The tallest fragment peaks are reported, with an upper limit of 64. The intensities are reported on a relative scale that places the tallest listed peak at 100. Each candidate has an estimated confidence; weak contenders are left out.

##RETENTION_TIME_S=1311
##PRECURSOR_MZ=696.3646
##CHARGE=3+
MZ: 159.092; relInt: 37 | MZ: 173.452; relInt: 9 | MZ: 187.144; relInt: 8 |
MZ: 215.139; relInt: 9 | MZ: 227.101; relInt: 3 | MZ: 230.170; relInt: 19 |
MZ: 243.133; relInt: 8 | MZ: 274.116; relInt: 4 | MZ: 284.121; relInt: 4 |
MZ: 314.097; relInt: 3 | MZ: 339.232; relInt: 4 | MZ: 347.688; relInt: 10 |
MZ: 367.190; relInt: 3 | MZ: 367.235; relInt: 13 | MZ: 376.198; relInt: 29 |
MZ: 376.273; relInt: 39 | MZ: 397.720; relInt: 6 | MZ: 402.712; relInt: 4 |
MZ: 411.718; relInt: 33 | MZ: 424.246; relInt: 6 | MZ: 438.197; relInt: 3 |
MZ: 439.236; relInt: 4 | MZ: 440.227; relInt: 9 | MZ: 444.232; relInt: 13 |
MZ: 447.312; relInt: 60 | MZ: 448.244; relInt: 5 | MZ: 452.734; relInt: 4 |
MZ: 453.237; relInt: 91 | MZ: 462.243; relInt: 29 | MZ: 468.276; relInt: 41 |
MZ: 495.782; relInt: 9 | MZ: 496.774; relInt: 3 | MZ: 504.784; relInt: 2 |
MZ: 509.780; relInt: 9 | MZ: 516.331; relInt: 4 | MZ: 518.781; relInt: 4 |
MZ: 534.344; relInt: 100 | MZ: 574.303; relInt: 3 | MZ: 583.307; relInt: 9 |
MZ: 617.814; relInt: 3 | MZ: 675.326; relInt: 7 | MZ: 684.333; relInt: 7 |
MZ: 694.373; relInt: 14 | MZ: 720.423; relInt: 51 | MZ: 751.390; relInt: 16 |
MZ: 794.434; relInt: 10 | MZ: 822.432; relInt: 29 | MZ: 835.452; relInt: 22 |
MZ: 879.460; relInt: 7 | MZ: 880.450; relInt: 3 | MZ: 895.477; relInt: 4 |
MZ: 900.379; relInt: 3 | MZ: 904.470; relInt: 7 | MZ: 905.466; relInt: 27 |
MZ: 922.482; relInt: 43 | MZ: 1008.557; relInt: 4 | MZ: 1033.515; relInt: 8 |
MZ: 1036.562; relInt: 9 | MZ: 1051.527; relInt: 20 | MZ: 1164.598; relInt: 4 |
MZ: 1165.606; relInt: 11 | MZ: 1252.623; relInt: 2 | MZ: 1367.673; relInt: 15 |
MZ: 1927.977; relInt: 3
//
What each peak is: immonium W at 159.092 | internal TL-28 at 187.144 | internal TL at 215.139 | internal PE at 227.101 | whole tag at 230.170 | internal LE at 243.133 | internal WS at 274.116 | internal PEG at 284.121 | a1 at 339.232 | b4^2 at 347.688 | b5-18^2 at 367.190 | b1 at 367.235 | b5^2 at 376.198 | y1 at 376.273 | b6-18^2 at 402.712 | b6^2 at 411.718 | y2 at 447.312 | y6-18^2 at 452.734 | b7-18^2 at 453.237 | b7^2 at 462.243 | b2 at 468.276 | b8-18^2 at 509.780 | y3-18 at 516.331 | b8^2 at 518.781 | y3 at 534.344 | b9-18^2 at 574.303 | b9^2 at 583.307 | b10-18^2 at 617.814 | b11-18^2 at 675.326 | b11^2 at 684.333 | b4 at 694.373 | y4 at 720.423 | b5 at 751.390 | a6 at 794.434 | b6 at 822.432 | y5 at 835.452 | y6-18 at 904.470 | b7-18 at 905.466 | y6 at 922.482 | y7-18 at 1033.515 | b8 at 1036.562 | y7 at 1051.527 | y8 at 1164.598 | b9 at 1165.606 | b10 at 1252.623 | b11 at 1367.673
Likeliest peptide: (tmt)-HTPEGATLESDWSAK(tmt)
Assignment confidence: 99%
Competing matches: none
Mods: a TMT 6/10/11-plex tag on the N-terminus and a TMT 6/10/11-plex tag on K15
Theoretical neutral mass: 2086.0737 Da
Precursor mass error: -0.8 ppm
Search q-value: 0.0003
Measured neutral mass: 2086.072 Da

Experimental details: Taxonomy: Arabidopsis thaliana. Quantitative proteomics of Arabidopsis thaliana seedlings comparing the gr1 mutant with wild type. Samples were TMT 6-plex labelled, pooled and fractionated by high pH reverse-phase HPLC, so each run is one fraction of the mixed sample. Conditions of this sample: material: seedling. Proteolysis: trypsin. Measured on Q Exactive (HCD).